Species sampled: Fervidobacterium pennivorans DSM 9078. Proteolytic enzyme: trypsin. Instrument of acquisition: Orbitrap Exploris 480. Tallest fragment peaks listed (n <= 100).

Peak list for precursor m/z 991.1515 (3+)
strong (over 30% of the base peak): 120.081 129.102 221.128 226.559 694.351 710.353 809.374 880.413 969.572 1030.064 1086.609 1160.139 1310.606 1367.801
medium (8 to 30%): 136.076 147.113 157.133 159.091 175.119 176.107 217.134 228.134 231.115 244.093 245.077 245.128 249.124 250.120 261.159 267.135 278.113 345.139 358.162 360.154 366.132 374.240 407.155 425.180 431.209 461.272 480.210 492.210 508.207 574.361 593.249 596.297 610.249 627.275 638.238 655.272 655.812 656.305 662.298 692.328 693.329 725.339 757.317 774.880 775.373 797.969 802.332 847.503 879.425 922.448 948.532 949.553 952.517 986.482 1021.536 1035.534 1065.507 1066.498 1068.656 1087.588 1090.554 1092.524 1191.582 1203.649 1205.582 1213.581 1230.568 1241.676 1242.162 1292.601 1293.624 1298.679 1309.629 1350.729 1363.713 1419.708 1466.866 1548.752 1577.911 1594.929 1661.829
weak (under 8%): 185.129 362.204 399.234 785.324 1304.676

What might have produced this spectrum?
ALKDEKDYEVLDEIPFWAN(+0.98)GAGFTNK (secure, 99%)

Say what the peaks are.
120.081 -> imm F, 129.102 -> y1-H2O+, 136.076 -> imm Y, 147.113 -> y1+, 157.133 -> a2+, 159.091 -> imm W, 185.129 -> b2+, 244.093 -> internal AN(+0.98)G, 261.159 -> y2+, 358.162 -> internal LDE, 362.204 -> y3+, 431.209 -> internal PFW, 596.297 -> b10++, 655.812 -> y12++, 694.351 -> y7+, 710.353 -> b12++, 774.880 -> b13++, 809.374 -> y8+, 880.413 -> y9+, 1066.498 -> y10+, 1092.524 -> b9+, 1191.582 -> b10+, 1213.581 -> y11+, 1292.601 -> y12-H2O+, 1304.676 -> b11+, 1310.606 -> y12+, 1419.708 -> b12+, 1548.752 -> b13+, 1661.829 -> b14+

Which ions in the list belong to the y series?
y1, y2, y3, y7, y8, y9, y10, y11 and y12.

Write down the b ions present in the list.
b2, b9, b10, b11, b12, b13 and b14.

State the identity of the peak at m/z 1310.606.
The peak at m/z 1310.606 is assigned to y12+, which represents the last 12 residues (PFWANGAGFTNK), charge 1+.

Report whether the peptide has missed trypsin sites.
2, located after K3 and K6.